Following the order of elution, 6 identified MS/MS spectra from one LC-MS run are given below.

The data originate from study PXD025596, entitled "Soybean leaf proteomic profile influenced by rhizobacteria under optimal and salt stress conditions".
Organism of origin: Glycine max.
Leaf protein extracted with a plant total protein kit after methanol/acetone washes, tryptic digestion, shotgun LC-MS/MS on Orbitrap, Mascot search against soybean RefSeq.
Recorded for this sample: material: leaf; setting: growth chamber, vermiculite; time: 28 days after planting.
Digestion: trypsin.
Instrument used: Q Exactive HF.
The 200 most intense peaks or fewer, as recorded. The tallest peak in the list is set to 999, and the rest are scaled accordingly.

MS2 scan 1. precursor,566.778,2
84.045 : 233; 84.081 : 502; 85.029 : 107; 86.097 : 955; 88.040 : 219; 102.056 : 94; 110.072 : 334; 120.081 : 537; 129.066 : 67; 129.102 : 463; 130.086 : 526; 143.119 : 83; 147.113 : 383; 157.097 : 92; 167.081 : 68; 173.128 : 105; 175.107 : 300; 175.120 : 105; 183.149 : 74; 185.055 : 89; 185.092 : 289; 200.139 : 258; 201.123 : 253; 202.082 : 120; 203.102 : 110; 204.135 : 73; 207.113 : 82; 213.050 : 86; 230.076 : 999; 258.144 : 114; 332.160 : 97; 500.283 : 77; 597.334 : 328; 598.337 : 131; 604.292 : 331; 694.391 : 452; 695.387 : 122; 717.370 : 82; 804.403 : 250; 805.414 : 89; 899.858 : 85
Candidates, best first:
1) DNVSIAQEEK (firm, 99%)
Calculated monoisotopic mass: 1131.5408 Da; Matched intensity: 59%; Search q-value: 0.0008; Observed mass: 1131.541 Da
Peak annotations: b_2 230.076; immonium L/I 86.097; y_1-NH3 130.086; immonium K-NH3 84.081; y_1-H2O 129.102; y_1 147.113; y_5 604.292; internal-SI 201.123; y_7 804.403; immonium E-H2O 84.045; a_1 88.040; a_2 202.082; y_2-H2O 258.144; internal-SI-CO 173.128; immonium E 102.056; b_2-NH3 213.050; y_6 717.370

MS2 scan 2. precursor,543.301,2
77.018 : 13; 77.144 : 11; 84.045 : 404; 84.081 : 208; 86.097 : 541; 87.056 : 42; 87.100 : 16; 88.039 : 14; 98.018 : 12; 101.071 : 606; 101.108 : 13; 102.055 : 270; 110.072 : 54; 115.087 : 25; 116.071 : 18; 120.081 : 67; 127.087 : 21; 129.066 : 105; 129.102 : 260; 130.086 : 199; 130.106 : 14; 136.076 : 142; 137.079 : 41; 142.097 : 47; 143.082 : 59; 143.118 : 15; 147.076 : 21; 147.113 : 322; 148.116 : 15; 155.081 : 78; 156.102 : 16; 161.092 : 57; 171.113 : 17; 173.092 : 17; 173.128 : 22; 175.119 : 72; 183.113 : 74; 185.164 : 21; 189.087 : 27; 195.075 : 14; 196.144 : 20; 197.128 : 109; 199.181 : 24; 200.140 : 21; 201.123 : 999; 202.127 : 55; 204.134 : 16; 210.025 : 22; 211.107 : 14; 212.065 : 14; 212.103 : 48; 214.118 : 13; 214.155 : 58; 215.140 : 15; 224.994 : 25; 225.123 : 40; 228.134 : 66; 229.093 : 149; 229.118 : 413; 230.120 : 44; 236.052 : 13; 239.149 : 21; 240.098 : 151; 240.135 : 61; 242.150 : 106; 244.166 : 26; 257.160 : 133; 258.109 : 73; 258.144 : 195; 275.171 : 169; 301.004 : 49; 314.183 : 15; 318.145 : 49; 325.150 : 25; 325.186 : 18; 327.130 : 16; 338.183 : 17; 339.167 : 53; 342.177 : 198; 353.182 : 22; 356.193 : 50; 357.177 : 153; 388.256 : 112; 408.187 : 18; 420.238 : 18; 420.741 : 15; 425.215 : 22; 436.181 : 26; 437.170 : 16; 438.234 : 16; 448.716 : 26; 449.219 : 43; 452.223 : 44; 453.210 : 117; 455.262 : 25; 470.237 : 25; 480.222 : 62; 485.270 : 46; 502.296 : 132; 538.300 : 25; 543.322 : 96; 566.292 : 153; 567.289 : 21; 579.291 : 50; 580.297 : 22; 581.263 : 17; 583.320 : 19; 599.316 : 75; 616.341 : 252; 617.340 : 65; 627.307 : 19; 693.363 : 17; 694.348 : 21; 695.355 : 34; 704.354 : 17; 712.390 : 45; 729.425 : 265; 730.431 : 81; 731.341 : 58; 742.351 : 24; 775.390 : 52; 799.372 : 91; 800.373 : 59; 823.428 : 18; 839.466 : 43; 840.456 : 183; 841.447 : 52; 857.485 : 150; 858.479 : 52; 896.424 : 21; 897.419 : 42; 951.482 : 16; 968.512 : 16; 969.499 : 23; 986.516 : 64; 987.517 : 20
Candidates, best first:
1) VEQLNNLQK (firm, 99%)
Calculated monoisotopic mass: 1084.5877 Da; Matched intensity: 70%; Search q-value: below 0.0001; Observed mass: 1084.587 Da
Peak annotations: a_2 201.123; immonium Q 101.071; immonium L/I 86.097; b_2 229.118; immonium E-H2O 84.045; y_1 147.113; immonium E 102.055; y_6 729.425; y_1-H2O 129.102; y_5 616.341; immonium K-NH3 84.081; y_1-NH3 130.086; internal-LNN 342.177; y_2-NH3 258.144; y_7-NH3 840.456; y_2 275.171; b_3 357.177; b_5-H2O 566.292; internal-EQ-H2O 240.098; y_7 857.485; internal-NN 229.093; y_2-H2O 257.160; y_4 502.296; y_3 388.256; internal-QL 242.150; y_6 iso1 730.431; y_5-NH3 599.316; internal-EQ 258.109; internal-LN 228.134; y_5 iso1 617.340; internal-QL-CO 214.155; a_2 iso1 202.127; b_3-H2O 339.167; internal-QLN 356.193; y_4-NH3 485.270; b_2 iso1 230.120; immonium N 87.056; internal-QLNN 470.237; internal-LNNL 455.262; y_8-NH3 969.499; internal-LN-CO 200.140; immonium L/I iso1 87.100; y_8-H2O 968.512; y_1 iso1 148.116; b_2-H2O 211.107; y_1-H2O iso1 130.106; immonium K 101.108

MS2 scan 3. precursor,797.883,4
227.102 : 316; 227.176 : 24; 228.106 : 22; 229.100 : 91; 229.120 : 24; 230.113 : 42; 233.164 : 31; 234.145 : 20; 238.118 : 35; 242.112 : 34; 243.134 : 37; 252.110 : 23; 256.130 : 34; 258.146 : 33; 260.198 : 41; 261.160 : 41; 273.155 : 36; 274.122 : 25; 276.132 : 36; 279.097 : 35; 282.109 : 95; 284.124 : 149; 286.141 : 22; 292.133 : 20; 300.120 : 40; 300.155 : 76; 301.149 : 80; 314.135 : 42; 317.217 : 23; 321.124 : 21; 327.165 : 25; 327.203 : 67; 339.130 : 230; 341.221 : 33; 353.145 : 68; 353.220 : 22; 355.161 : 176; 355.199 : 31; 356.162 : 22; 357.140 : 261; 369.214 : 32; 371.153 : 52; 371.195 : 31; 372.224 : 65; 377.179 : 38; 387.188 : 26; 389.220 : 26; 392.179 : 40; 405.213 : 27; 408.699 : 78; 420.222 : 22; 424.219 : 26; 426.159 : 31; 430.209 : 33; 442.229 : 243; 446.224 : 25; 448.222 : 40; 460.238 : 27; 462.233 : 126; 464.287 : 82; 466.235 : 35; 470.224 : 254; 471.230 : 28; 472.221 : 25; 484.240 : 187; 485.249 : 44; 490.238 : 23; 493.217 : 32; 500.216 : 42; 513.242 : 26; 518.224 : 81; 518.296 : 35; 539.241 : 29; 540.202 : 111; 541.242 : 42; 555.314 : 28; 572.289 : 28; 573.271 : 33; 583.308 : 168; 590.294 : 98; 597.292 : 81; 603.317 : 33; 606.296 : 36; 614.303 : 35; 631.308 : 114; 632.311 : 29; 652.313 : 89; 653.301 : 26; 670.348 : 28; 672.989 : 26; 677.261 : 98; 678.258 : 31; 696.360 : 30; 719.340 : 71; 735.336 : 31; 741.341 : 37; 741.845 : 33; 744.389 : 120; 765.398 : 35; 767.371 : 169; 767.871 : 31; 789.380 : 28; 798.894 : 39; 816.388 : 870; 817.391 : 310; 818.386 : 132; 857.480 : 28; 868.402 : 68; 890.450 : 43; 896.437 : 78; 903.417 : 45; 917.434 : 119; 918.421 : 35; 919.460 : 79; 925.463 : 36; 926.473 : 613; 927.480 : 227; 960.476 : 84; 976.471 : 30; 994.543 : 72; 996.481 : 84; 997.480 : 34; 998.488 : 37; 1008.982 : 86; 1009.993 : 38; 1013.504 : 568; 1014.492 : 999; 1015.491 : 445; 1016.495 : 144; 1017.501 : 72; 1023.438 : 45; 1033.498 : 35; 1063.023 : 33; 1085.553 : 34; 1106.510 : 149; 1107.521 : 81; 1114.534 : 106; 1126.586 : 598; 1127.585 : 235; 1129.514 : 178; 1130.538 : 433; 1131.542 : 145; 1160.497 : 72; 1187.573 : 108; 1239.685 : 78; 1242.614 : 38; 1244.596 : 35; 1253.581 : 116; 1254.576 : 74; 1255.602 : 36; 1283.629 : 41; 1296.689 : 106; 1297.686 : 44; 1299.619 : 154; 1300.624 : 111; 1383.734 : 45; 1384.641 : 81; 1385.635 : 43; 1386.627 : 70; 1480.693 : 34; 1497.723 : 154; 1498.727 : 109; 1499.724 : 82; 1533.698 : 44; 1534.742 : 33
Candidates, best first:
1) SAPEGSFILLHGC(cam)AHNPTGIDPTPEQWEK (good, 90%)
Calculated monoisotopic mass: 3187.5033 Da; Matched intensity: 36%; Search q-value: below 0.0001; Observed mass: 3187.503 Da
Peak annotations: y_8 1014.492; y_6 816.388; y_8 iso1 1015.491; y_6 iso1 817.391; internal-PTGID 484.240; y_9 1129.514; internal-PEQ 355.161; y_11 1299.619; y_13 1497.723; internal-PEG 284.124; y_8 iso2 1016.495; y_3 462.233; y_7 917.434; internal-PEGSFI 631.308; y_11 iso1 1300.624; y_13 iso1 1498.727; y_4 590.294; y_8-H2O 996.481; y_13 iso2 1499.724; internal-PEGSF 518.224; y_6++ 408.699; y_8 iso3 1017.501; y_5 719.340; internal-DPT 314.135; internal-PEQW 541.242; y_10 1242.614; y_8-H2O iso2 998.488; b_3-H2O 238.118; y_13-NH3 1480.693; y_8-H2O iso1 997.480; b_3 256.130; y_2-H2O 258.146; y_4-NH3 573.271; internal-PTGI 369.214; internal-HGC(cam)A 426.159; internal-PEGSFI iso1 632.311; b_8 789.380; y_4-H2O 572.289; internal-GSFI 405.213; internal-TGID 387.188; internal-PEQ iso1 356.162; internal-GID 286.141

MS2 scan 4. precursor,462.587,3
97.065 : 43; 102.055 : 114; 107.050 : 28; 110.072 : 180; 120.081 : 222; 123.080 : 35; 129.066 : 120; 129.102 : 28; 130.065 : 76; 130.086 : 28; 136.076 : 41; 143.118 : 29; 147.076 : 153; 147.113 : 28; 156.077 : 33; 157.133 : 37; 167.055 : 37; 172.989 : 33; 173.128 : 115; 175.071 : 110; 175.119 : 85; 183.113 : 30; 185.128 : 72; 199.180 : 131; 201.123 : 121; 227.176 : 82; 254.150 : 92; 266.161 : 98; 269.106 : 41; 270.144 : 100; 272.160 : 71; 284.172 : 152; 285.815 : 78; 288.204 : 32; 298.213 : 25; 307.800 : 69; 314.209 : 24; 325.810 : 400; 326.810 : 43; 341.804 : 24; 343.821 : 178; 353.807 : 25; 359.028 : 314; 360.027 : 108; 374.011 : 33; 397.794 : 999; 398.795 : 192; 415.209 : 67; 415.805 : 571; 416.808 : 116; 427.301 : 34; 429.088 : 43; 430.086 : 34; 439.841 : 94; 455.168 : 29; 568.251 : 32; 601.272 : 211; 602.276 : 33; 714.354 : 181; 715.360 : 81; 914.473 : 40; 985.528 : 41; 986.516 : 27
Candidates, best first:
1) SSLLASILGEMHK (good, 90%)
2) SSLIASILGEMHK (speculative, 5%)
The sequence fits with Ile and with Leu.
Calculated monoisotopic mass: 1384.7384 Da; Matched intensity: 28%; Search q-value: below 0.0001; Observed mass: 1384.739 Da
Peak annotations (first sequence): y_5 601.272; y_6 714.354; immonium H 110.072; a_2 147.076; y_2 284.172; immonium E 102.055; b_2 175.071; b_3-H2O 270.144; y_2-H2O 266.161; internal-LAS-H2O 254.150; y_6 iso1 715.360; internal-LAS 272.160; y_3 415.209; y_9 985.528; y_8 914.473; y_5 iso1 602.276; internal-GEMH 455.168; y_1 147.113; y_1-H2O 129.102; y_1-NH3 130.086; internal-LLA 298.213; internal-SLL 314.209

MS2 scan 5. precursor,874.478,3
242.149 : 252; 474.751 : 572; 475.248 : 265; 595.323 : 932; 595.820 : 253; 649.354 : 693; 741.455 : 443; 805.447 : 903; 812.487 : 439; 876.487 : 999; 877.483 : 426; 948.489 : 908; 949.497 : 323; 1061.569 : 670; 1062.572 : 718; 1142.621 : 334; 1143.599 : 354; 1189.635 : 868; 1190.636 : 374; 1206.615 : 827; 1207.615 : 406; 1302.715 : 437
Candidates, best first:
1) IGHLGNLNELQLLGC(cam)LAGVEM(ox)ILK (good, 90%)
Calculated monoisotopic mass: 2620.4081 Da; Matched intensity: 95%; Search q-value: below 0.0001; Observed mass: 2620.412 Da
Peak annotations: y_8 876.487; b_11++ 595.323; b_9 948.489; y_7 805.447; b_11 1189.635; y_11 1206.615; b_10 iso1 1062.572; y_5 649.354; b_10 1061.569; b_9++ 474.751; y_7-CH4SO 741.455; y_8-CH4SO 812.487; b_12 1302.715; y_8 iso1 877.483; y_11 iso1 1207.615; b_11 iso1 1190.636; y_11-CH4SO 1142.621; b_9 iso1 949.497; b_11++ iso1 595.820; internal-LQ 242.149

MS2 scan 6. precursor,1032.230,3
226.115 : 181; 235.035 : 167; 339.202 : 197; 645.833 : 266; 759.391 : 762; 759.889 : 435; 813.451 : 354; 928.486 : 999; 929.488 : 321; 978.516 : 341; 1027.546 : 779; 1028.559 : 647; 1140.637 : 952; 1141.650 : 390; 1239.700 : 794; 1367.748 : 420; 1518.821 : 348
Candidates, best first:
1) HAM(ox)EIIHLLTDLNPIQVIVDAVINSGPR (good, 90%)
Calculated monoisotopic mass: 3093.6645 Da; Matched intensity: 88%; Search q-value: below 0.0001; Observed mass: 3093.668 Da
Peak annotations: y_9 928.486; y_11 1140.637; y_12 1239.700; y_10 1027.546; b_13++ 759.391; y_10 iso1 1028.559; b_13++ iso1 759.889; y_13 1367.748; y_11 iso1 1141.650; y_8 813.451; y_9 iso1 929.488; b_11++ 645.833; internal-PIQ 339.202